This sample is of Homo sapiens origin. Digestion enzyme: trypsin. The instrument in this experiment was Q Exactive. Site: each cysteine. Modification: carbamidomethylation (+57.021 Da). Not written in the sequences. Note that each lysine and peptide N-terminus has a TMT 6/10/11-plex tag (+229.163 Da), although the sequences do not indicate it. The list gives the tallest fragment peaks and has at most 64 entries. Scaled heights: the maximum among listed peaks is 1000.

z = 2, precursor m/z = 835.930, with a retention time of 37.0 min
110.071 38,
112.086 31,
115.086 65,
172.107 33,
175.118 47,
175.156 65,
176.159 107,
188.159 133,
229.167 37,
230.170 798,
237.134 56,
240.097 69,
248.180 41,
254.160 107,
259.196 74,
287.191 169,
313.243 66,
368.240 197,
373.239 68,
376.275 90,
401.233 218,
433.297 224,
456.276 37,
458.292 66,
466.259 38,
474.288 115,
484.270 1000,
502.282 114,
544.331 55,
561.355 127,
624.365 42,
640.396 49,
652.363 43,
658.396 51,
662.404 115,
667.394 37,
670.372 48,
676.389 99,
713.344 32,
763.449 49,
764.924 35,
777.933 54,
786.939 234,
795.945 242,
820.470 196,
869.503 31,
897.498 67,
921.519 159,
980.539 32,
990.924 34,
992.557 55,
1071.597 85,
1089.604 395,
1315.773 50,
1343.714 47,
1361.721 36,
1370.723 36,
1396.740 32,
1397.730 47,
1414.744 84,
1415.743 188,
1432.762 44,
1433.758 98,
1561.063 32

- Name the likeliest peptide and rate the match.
  GNT[+79.9663]PATGTTQGK, probability 99%

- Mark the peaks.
  whole tag (230.170), a1 (259.196), b1 (287.191), a2 (373.239), y1 (376.275), b2 (401.233), y2 (433.297), b3-H3PO4 (484.270), y3-NH3 (544.331), y3 (561.355), b5-H3PO4 (652.363), y4 (662.404), y5 (763.449), parent-H3PO4++ (786.939), y6 (820.470), y7 (921.519), y8 (992.557), y9-H2O (1071.597), y9 (1089.604)

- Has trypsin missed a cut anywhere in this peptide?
  Zero.

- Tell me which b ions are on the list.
  b1 and b2.